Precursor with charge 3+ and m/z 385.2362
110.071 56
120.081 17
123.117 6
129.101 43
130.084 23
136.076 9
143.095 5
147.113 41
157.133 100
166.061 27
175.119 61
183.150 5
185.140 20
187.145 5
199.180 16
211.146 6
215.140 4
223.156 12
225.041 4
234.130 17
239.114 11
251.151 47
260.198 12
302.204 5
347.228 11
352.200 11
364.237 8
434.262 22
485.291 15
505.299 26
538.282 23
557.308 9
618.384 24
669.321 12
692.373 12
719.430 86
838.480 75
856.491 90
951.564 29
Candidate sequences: {"ALIHTLASSLK": "98%"}
Error: +0.1 ppm | Bond coverage: 9 of 10 | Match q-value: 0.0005
Annotated peaks: 157.133: a2 | 856.491: y8 | 719.430: y7 | 838.480: y8-H2O | 110.071: immonium H | 251.151: internal IH | 129.101: y1-H2O | 147.113: y1 | 951.564: y9-H2O | 505.299: y5 | 618.384: y6 | 130.084: y1-NH3 | 434.262: y4 | 485.291: y9++ | 223.156: internal IH-CO | 260.198: y2 | 352.200: internal IHT | 347.228: y3 | 239.114: internal HT | 364.237: internal LIH | 187.145: internal TL-CO | 215.140: internal TL

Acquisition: Protein digestion was performed with trypsin.